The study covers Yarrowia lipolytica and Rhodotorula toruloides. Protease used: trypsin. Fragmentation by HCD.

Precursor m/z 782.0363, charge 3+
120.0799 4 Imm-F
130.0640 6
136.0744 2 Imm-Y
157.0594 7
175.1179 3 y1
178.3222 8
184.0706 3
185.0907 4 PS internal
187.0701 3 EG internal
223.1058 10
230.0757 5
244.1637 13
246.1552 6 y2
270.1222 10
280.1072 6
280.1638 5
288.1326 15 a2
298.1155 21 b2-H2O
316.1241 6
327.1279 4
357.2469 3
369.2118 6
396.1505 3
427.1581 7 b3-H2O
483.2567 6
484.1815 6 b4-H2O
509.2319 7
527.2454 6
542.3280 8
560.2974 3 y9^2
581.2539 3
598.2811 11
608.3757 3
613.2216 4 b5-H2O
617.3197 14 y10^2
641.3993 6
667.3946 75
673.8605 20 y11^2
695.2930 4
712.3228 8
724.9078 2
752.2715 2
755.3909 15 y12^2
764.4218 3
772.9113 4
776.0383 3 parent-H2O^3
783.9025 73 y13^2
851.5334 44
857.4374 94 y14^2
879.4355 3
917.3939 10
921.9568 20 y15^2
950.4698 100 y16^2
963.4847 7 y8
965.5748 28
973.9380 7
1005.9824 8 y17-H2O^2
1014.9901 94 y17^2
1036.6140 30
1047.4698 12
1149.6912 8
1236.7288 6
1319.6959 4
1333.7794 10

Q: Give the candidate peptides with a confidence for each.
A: EWEGEFGYINRPSQLYEAR [99%]

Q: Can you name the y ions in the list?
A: y1, y2, y8, y9, y10, y11, y12, y13, y14, y15, y16 and y17.

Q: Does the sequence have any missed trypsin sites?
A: None were missed.

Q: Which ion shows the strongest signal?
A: The ion y16^2 gives the peak at m/z 950.4698; it corresponds to the last 16 residues (GEFGYINRPSQLYEAR), charge 2+.